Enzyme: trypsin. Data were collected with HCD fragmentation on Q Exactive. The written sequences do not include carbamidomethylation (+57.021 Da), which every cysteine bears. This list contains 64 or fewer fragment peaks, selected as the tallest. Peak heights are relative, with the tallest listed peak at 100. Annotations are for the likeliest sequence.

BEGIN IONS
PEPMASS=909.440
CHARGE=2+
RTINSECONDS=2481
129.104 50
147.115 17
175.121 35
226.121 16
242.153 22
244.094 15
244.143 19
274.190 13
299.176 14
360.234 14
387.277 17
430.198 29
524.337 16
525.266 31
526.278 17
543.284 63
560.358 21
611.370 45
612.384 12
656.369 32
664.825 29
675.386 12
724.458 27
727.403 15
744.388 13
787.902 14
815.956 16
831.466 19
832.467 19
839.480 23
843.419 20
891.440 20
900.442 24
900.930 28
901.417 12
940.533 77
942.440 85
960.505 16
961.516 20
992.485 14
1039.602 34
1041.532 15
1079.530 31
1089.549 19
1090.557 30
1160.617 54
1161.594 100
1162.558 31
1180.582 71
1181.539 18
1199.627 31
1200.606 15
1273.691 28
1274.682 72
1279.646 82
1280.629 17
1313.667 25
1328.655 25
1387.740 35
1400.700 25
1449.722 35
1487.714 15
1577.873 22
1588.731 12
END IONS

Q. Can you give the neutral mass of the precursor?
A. 1816.865 Da, from (m/z − 1.00728) × 2.

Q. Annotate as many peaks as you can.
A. y1 (175.121) | b3 (244.094) | y2 (274.190) | y3 (387.277) | y4 (524.337) | y5 (611.370) | y6 (724.458) | y13²⁺ (744.388) | y14²⁺ (787.902) | y7 (839.480) | y16-NH3²⁺ (843.419) | prec-H2O²⁺ (900.442) | prec-NH3²⁺ (900.930) | y8 (940.533) | y9 (1039.602) | y10 (1199.627) | y11 (1313.667) | y12 (1400.700) | y13 (1487.714)

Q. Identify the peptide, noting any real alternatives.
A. DGASSSNCVTDISHLVR, probability 99%